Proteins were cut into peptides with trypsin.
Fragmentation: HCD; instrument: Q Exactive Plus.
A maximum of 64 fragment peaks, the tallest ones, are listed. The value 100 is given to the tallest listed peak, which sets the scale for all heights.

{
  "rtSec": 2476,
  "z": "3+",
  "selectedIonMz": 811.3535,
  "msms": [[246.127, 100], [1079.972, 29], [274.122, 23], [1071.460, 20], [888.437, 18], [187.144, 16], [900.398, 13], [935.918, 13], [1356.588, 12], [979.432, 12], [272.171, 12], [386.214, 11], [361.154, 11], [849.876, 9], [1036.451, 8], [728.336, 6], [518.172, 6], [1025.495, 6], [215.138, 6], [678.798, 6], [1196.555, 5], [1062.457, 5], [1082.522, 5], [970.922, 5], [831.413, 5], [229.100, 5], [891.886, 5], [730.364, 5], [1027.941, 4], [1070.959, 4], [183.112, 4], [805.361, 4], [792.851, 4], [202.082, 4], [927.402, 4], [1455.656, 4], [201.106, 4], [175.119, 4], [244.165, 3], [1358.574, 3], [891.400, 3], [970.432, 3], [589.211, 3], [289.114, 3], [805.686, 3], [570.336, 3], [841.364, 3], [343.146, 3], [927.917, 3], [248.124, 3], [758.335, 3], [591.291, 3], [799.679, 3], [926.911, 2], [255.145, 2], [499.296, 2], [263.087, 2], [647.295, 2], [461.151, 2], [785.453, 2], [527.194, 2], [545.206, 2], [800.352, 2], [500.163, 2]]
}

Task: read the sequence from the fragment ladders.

The neutral mass calculated from the precursor m/z 811.3535 and charge 3+ is 2431.039 Da.

The y ions, taken from the C-terminus, build up from water plus a proton (19.018):
y1 175.119: +156.101 = R
y2 272.171: +97.052 = P
y3 386.214: +114.043 = N
y4 499.296: +113.082 = L/I
y5 570.336: +71.040 = A
y6 730.364: +160.028 = C(+57.02)
y7 831.413: +101.049 = T
y8 888.437: +57.024 = G
y9 1025.495: +137.058 = H
y10 1082.522: +57.027 = G
y11 1196.555: +114.033 = N
y12 1356.588: +160.033 = C(+57.02)
y13 1455.656: +99.068 = V
The whole peptide (MH+) lies 976.39 above the last y ion, matching an unread stretch

b-ion series, N-terminus onward, starting at 1.007 (a proton):
b2 274.122: +273.115 = tentatively C(+57.02) + L/I, or S + W, order unknown
b3 361.154: +87.032 = S

b 361.154 plus y 1455.656 differs from the neutral mass plus two protons by 616.24 = an unread stretch

These singly charged ions give only part of the sequence: {273.115}S{616.24}VC(cam)NGHGTC(cam)ALNPR. Mass does not tell L from I, so L stands for either.

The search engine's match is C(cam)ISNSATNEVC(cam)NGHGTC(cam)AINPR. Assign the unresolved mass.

C(cam)I accounts for the 273.115 gap (calc. 273.115).
NSATNE accounts for the 616.24 gap (calc. 616.245).
The whole peptide comes to 2431.043 Da, against 2431.039 measured.

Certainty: 0.99
Explained peaks: y1 at 175.119 | internal SN at 202.082 | a2 at 246.127 | y2-NH3 at 255.145 | y2 at 272.171 | b2 at 274.122 | internal SNS at 289.114 | b3-H2O at 343.146 | b3 at 361.154 | y3 at 386.214 | y4 at 499.296 | b5-NH3 at 545.206 | y5 at 570.336 | y12²⁺ at 678.798 | y13²⁺ at 728.336 | y6 at 730.364 | y14²⁺ at 792.851 | p-NH3³⁺ at 805.686 | y7 at 831.413 | y15-NH3²⁺ at 841.364 | y15²⁺ at 849.876 | y8 at 888.437 | y16-H2O²⁺ at 891.400 | y16-NH3²⁺ at 891.886 | y16²⁺ at 900.398 | y17-H2O²⁺ at 926.911 | y17-NH3²⁺ at 927.402 | y17²⁺ at 935.918 | y18-H2O²⁺ at 970.432 | y18-NH3²⁺ at 970.922 | y18²⁺ at 979.432 | y9 at 1025.495 | y19-NH3²⁺ at 1027.941 | y19²⁺ at 1036.451 | y20-H2O²⁺ at 1070.959 | y20-NH3²⁺ at 1071.460 | y20²⁺ at 1079.972 | y10 at 1082.522 | y11 at 1196.555 | y12 at 1356.588 | y13 at 1455.656